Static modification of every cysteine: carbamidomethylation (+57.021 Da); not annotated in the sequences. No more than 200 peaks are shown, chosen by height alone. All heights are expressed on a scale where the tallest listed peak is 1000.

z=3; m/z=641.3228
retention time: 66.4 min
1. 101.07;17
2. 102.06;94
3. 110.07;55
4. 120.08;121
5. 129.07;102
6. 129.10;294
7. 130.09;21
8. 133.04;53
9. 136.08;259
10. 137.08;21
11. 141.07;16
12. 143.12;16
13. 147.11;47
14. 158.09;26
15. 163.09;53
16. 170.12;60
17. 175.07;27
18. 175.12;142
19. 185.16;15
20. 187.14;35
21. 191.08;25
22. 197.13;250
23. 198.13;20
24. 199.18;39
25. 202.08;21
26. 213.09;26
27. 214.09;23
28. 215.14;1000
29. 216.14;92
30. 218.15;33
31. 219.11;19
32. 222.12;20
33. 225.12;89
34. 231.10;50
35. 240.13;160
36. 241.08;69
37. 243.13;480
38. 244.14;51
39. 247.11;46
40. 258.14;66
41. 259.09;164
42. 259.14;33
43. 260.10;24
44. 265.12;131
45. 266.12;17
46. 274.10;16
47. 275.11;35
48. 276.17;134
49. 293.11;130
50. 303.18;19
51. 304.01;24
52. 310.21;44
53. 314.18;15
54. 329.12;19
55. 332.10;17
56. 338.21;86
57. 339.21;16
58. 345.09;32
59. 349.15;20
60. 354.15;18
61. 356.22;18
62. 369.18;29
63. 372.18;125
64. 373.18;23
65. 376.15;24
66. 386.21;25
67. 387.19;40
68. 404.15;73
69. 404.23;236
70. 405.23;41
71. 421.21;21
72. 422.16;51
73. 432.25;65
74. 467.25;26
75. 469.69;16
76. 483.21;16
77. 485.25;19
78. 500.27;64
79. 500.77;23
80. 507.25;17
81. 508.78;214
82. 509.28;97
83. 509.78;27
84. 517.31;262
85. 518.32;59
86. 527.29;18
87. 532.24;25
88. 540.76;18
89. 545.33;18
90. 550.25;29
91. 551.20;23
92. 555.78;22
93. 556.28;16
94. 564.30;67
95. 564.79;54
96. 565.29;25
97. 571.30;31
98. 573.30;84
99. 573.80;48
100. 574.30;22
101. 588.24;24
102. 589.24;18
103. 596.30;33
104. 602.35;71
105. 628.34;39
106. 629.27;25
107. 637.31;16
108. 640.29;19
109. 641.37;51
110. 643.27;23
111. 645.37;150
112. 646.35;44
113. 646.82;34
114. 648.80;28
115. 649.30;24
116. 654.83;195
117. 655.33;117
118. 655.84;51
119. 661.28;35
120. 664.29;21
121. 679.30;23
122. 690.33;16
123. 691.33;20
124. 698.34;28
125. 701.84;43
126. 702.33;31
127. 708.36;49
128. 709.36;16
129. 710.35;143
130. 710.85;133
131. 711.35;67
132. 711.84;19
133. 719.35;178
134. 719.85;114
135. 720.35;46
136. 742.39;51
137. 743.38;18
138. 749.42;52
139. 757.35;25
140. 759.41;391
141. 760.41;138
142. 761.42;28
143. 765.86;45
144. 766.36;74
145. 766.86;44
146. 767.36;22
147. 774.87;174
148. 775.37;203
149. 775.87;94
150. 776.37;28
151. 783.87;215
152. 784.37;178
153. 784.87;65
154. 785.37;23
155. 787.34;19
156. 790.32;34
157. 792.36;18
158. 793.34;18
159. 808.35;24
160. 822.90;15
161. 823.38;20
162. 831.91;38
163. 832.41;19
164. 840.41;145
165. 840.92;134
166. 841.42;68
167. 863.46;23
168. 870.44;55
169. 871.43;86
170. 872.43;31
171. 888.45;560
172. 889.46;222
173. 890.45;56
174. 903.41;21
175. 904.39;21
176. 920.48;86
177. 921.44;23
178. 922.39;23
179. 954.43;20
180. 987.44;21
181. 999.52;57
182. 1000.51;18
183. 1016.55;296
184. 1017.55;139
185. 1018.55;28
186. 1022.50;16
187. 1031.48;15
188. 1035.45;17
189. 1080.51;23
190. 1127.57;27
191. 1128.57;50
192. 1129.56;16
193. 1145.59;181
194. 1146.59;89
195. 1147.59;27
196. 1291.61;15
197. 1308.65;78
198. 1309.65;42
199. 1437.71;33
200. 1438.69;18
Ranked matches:
* EIIEEYEKENQLQTR (prob. 99%)
Mods: none
Calculated mass: 1920.9429 Da
Neutral mass: 1920.947 Da
Order not fixed by the main ion series: E1-I2
What each peak is: y1 175.12, y2 276.17, y3 404.23, y4 517.31, y5 645.37, y6 759.41, y7 888.45, y8 1016.55, y8^2+ 508.78, y9 1145.59, y9^2+ 573.30, y10 1308.65, y10^2+ 654.83, y11 1437.71, y11^2+ 719.35, y12^2+ 783.87, y13^2+ 840.41, b2 243.13, b3 356.22, y1-NH3 158.09, y2-NH3 259.14, y3-H2O 386.21, y3-NH3 387.19, y5-NH3 628.34, y5-H2O^2+ 314.18, y6-NH3 742.39, y7-H2O 870.44, y7-NH3 871.43, y8-NH3 999.52, y8-NH3^2+ 500.27, y9-H2O 1127.57, y9-NH3 1128.57, y9-H2O^2+ 564.30, y11-H2O^2+ 710.35, y12-H2O^2+ 774.87, y12-NH3^2+ 775.37, b2-H2O 225.12, b3-H2O 338.21, b4-H2O 467.25, b5-H2O 596.30, a1 102.06, a2 215.14, int(EE-CO) 231.10, int(EK-H2O) 240.13, int(EE-H2O) 241.08, int(EK) 258.14, int(EE) 259.09, int(EY-CO) 265.12, int(EY) 293.11, int(IEE) 372.18, int(EEY-H2O) 404.15, int(YEK) 421.21, int(EEY) 422.16, int(EYEK) 550.25, int(EEYE) 551.20, immonium Q 101.07, immonium Y 136.08, immonium Y 13C 137.08, a2 13C 216.14, b2 13C 244.14, int(EE) 13C 260.10, int(EY-CO) 13C 266.12, b3-H2O 13C 339.21, int(IEE) 13C 373.18, y3 13C 405.23, y8-NH3^2+ 13C 500.77, y8^2+ 13C 509.28, y8^2+ 13C2 509.78, y4 13C 518.32, y9^2+ 13C 573.80, y9^2+ 13C2 574.30, y10^2+ 13C 655.33, y10^2+ 13C2 655.84, y11-H2O^2+ 13C 710.85, y11-H2O^2+ 13C2 711.35, y11-H2O^2+ 13C3 711.84, y11^2+ 13C 719.85, y11^2+ 13C2 720.35, y6 13C 760.41, y6 13C2 761.42, y12-NH3^2+ 13C 775.87, y12-NH3^2+ 13C2 776.37, y12^2+ 13C 784.37, y12^2+ 13C2 784.87, y12^2+ 13C3 785.37, y13^2+ 13C 840.92, y13^2+ 13C2 841.42, y7-NH3 13C 872.43, y7 13C 889.46, y7 13C2 890.45, y8 13C 1017.55, y8 13C2 1018.55, y9-NH3 13C 1129.56, y9 13C 1146.59, y9 13C2 1147.59, y10 13C 1309.65
Probably co-isolated: DSCGNFGIGVEK/2 at m/z 641.79, with y1 147.11, y4 432.25, y5 545.33, y6 602.35, y7 749.42, y8 863.46, y9 920.48, y10 1080.51

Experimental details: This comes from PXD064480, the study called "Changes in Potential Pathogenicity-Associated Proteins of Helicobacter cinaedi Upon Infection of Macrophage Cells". Sample: Helicobacter cinaedi CCUG 18818 = ATCC BAA-847. Sample details: strain: ATCC BAA-847. Digestion protease: trypsin. Which instrument? Q Exactive HF.